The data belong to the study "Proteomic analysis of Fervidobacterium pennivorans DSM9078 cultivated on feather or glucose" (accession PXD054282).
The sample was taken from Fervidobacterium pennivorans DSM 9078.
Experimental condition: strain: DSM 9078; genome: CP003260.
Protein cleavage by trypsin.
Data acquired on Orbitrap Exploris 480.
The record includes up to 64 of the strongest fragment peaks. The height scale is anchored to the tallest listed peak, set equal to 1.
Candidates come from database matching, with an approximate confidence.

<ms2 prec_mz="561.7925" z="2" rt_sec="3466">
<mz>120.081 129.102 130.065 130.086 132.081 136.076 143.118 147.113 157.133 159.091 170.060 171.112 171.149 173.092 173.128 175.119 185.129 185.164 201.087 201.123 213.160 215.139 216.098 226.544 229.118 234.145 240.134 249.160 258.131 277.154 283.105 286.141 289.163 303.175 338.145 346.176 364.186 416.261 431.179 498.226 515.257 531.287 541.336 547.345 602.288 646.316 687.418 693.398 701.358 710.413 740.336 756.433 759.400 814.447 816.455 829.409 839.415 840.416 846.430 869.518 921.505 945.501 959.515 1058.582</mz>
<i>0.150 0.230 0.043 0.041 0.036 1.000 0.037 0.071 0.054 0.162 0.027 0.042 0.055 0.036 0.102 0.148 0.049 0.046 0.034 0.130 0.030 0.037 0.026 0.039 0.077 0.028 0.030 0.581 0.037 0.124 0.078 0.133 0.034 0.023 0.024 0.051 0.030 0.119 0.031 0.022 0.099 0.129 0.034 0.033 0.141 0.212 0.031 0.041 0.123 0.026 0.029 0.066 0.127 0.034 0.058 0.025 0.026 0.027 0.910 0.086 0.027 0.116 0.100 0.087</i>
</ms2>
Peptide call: YLSIDDIQR
Est. probability: 0.99
Competing matches: none
Molecular formula: C49H79N13O17
Precursor error: -1.1 ppm
Bond coverage: 8 of 8
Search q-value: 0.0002
Source protein: Uncharacterized protein (Ferpe_0046, H9U9L5)
Organism: Fervidobacterium pennivorans
Assignments:
136.08 imm Y
173.13 int. LS-CO
175.12 y1
201.12 int. LS
229.12 int. ID
249.16 a2
277.15 b2
303.18 y2
346.18 b3-H2O
364.19 b3
416.26 y3
431.18 int. SIDD
531.29 y4
646.32 y5
759.40 y6
829.41 y7-NH3
846.43 y7
959.52 y8
Apparently also in the isolation window: IGDIVEIEESRPLSK, charge 3, m/z 562.31; its peaks: y1 147.11, b2 171.11, y2 234.15, b3 286.14, y6 687.42, y7 816.46, y8 945.50, y9 1058.58